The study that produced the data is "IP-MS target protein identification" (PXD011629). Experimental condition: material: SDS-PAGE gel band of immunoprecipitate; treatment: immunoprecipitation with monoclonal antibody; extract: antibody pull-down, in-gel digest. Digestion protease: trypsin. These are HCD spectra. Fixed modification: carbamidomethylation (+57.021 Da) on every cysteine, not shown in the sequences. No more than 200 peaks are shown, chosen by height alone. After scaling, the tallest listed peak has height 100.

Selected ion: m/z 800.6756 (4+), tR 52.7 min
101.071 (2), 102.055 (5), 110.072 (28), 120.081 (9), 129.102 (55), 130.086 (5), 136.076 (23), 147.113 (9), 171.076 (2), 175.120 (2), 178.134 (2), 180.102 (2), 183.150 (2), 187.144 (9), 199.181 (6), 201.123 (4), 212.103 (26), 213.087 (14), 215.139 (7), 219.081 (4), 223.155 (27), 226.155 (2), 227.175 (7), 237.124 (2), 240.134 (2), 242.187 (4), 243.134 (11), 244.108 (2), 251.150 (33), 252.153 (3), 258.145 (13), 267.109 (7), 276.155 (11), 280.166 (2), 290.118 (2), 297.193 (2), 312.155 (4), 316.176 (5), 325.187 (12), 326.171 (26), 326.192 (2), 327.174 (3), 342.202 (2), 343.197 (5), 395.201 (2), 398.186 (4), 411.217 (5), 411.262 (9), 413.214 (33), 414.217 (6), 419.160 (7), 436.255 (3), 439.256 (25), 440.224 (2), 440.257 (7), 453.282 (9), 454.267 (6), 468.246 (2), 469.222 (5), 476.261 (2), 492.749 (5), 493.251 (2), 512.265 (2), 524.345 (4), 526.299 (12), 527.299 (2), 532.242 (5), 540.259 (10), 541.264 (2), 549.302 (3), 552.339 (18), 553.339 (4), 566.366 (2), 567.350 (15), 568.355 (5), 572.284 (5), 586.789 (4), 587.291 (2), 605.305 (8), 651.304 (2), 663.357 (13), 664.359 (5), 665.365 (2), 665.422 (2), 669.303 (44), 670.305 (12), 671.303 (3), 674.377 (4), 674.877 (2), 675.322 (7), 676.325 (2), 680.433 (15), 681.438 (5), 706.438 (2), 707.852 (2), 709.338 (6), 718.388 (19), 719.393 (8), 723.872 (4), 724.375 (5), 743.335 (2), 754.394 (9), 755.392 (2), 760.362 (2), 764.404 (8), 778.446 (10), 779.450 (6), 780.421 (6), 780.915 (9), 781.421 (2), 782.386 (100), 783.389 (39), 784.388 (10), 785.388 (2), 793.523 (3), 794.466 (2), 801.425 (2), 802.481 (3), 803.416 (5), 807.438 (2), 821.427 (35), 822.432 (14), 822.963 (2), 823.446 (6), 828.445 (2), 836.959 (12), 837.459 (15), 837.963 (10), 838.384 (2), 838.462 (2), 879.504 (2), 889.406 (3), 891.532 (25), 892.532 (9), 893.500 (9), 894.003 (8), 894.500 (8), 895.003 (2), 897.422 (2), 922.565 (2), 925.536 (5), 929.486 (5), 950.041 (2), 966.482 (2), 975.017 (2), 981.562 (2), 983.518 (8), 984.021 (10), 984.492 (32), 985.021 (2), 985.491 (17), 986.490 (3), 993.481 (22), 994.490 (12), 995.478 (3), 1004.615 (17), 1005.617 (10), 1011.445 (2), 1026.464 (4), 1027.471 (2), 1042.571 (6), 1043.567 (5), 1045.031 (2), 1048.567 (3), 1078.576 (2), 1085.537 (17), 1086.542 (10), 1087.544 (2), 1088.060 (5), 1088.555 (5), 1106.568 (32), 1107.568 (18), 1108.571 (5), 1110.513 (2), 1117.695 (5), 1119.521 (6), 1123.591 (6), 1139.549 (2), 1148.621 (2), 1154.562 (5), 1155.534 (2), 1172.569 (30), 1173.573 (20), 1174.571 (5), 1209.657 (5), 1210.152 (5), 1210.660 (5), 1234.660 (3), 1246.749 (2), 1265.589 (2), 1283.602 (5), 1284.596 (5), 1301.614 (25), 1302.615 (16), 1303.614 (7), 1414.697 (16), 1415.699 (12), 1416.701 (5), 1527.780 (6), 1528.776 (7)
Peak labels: Imm-E at 102.055 | Imm-H at 110.072 | y1-H2O at 129.102 | y1-NH3 at 130.086 | Imm-Y at 136.076 | y1 at 147.113 | internal-IL-CO at 199.181 | internal-PN at 212.103 | internal-PD at 213.087 | internal-EI-CO at 215.139 | internal-M[Oxidation]A at 219.081 | a2 at 223.155 | internal-KP at 226.155 | internal-IL at 227.175 | internal-IK at 242.187 | internal-EI at 243.134 | b2 at 251.150 | b2 13C at 252.153 | y2-H2O at 258.145 | internal-HE at 267.109 | y2 at 276.155 | internal-M[Oxidation]AA at 290.118 | internal-IPN at 325.187 | internal-PDI at 326.171 | internal-IPN 13C at 326.192 | internal-PDI 13C at 327.174 | internal-DIL at 342.202 | y3-H2O at 395.201 | b3 at 398.186 | y7(2+) at 411.217 | y3 at 413.214 | y3 13C at 414.217 | internal-M[Oxidation]AAE at 419.160 | internal-PDIL at 439.256 | b8(2+) at 440.224 | internal-PDIL 13C at 440.257 | internal-PNIK at 453.282 | internal-IKPD at 454.267 | b4 at 469.222 | b5-CH4SO at 476.261 | y8(2+) at 492.749 | y8(2+) 13C at 493.251 | a5 at 512.265 | y4 at 526.299 | y4 13C at 527.299 | b5 at 540.259 | b5 13C at 541.264 | internal-PDILI at 552.339 | internal-PDILI 13C at 553.339 | y10(2+) at 586.789 | y10(2+) 13C at 587.291 | b6-CH4SO at 605.305 | y11(2+) at 651.304 | y5 at 663.357 | y5 13C at 664.359 | internal-PNIKPD at 665.365 | internal-PDILII at 665.422 | b6 at 669.303 | b6 13C at 670.305 | b6 13C2 at 671.303 | y12(2+) at 707.852 | b7-CH4SO at 718.388 | b7-CH4SO 13C at 719.393 | b13(2+) at 723.872 | b13(2+) 13C at 724.375 | a7 at 754.394 | a7 13C at 755.392 | y6 at 764.404 | b14(2+) at 780.421 | b7 at 782.386 | b7 13C at 783.389 | b7 13C2 at 784.388 | b7 13C3 at 785.388 | y7-H2O at 803.416 | y7 at 821.427 | y7 13C at 822.432 | b15-NH3(2+) at 828.445 | b15(2+) at 836.959 | b15(2+) 13C at 837.459 | b15(2+) 13C2 at 837.963 | b15(2+) 13C3 at 838.462 | b16(2+) at 893.500 | b16(2+) 13C at 894.003 | b16(2+) 13C2 at 894.500 | b16(2+) 13C3 at 895.003 | b9-CH4SO at 929.486 | b17(2+) at 950.041 | y8-H2O at 966.482 | y17(2+) at 983.518 | y17(2+) 13C at 984.021 | y8 at 984.492 | y8 13C at 985.491 | y8 13C2 at 986.490 | b9 at 993.481 | b9 13C at 994.490 | b10-CH4SO at 1042.571 | b10-CH4SO 13C at 1043.567 | a10 at 1078.576 | y9 at 1085.537 | y9 13C at 1086.542 | y9 13C2 at 1087.544 | b10 at 1106.568 | b10 13C at 1107.568 | b10 13C2 at 1108.571 | y10-H2O at 1154.562 | y10-NH3 at 1155.534 | y10 at 1172.569 | y10 13C at 1173.573 | y10 13C2 at 1174.571 | y21(2+) at 1209.657 | y21(2+) 13C at 1210.152 | y21(2+) 13C2 at 1210.660 | b11 at 1234.660 | y11-H2O at 1283.602 | y11-H2O 13C at 1284.596 | y11 at 1301.614 | y11 13C at 1302.615 | y11 13C2 at 1303.614 | y12 at 1414.697 | y12 13C at 1415.699 | y12 13C2 at 1416.701 | y13 at 1527.780 | y13 13C at 1528.776
Ranking:
  HLM[Oxidation]AAEIPNIKPDILIIESTYGTHIHEK (99%)
Modified residues: oxidation on M3; Chemical formula: C144H231N37O43S; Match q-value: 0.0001; From protein: Cleavage and polyadenylation specificity factor subunit 3 (CPSF3, Q9UKF6); Protein positions: 187-214; Organism: Homo sapiens; Observed mass: 3198.673 Da